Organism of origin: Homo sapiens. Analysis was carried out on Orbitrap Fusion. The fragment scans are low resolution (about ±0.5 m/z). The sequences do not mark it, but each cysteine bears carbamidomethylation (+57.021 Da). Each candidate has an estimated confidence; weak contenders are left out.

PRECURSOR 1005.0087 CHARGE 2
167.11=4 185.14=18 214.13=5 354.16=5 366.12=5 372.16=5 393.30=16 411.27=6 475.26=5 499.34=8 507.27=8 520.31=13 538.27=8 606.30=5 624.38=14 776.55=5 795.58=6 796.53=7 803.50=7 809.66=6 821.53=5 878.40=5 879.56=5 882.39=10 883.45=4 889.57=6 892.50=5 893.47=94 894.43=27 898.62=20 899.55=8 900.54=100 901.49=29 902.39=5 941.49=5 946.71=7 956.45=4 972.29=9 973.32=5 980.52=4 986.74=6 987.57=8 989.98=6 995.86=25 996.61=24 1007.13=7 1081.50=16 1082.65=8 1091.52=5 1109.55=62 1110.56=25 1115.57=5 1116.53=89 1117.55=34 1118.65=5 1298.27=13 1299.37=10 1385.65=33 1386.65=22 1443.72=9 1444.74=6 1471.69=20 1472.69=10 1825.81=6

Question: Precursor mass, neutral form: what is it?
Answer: 2008.003 Da [(m/z − 1.00728) × 2].

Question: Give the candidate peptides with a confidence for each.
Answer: VNPFR[+10.0083]PGDSEPPPAPGAQR[+10.0083] [0.99]

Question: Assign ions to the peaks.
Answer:
* 185.14 = y1
* 538.27 = y5
* 803.50 = y8
* 900.54 = y9
* 1116.53 = y11
* 1385.65 = y14
* 776.55 = y15++
* 898.62 = y17++
* 214.13 = b2
* 624.38 = b5
* 893.47 = b8
* 980.52 = b9
* 1109.55 = b10
* 1471.69 = b14
* 167.11 = y1-H2O
* 520.31 = y5-H2O
* 889.57 = y17-H2O++
* 606.30 = b5-H2O
* 1091.52 = b10-H2O
* 1081.50 = a10
* 1443.72 = a14
* 995.86 = p-H2O++
* 894.43 = b8 13C
* 901.49 = y9 13C
* 1110.56 = b10 13C
* 1117.55 = y11 13C
* 1386.65 = y14 13C
* 1472.69 = b14 13C

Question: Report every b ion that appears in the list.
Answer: b2, b5, b8, b9, b10 and b14.

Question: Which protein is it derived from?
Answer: Zyxin (ZYX, Q15942), residues 36 to 54.